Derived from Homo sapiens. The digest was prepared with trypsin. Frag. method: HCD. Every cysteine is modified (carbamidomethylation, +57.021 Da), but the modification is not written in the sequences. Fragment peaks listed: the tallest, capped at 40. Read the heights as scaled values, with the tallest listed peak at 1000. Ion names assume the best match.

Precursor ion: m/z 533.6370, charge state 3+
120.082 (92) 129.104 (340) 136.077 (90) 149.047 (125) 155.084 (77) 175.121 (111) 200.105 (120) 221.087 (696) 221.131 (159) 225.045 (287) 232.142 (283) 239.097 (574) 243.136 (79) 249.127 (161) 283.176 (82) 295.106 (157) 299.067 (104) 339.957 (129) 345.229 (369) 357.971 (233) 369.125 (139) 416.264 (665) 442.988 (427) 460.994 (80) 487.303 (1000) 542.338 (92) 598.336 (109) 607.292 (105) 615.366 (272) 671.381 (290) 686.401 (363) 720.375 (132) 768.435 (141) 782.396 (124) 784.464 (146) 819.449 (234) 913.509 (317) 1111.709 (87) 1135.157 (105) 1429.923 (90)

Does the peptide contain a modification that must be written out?
No, none.

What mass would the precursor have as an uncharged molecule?
Subtract 1.00728 from the m/z and multiply the result by 3: 1597.889 Da.

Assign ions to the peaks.
y1 +R = 175.121, y2 +G = 232.142, y3 +L = 345.229, y4 +A = 416.264, y5 +A = 487.303, y6 +Q = 615.366, y7 +A = 686.401, b5 = 542.338, b6 +E = 671.381, b7 +I = 784.464, b8 +E = 913.509, y6-NH3 = 598.336, int(AQ) = 200.105, int(EI) = 243.136

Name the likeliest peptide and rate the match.
KTQLAEIEAQAALGR
Confidence in the match: 0.99
Other contenders: n/a

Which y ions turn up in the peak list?
y1, y2, y3, y4, y5, y6 and y7.

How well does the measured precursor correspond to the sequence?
+6.5 ppm, based on a calculated m/z of 533.6335.

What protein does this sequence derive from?
Cilia- and flagella-associated protein 184 (CFAP184, Q2M329), residues 461 to 475.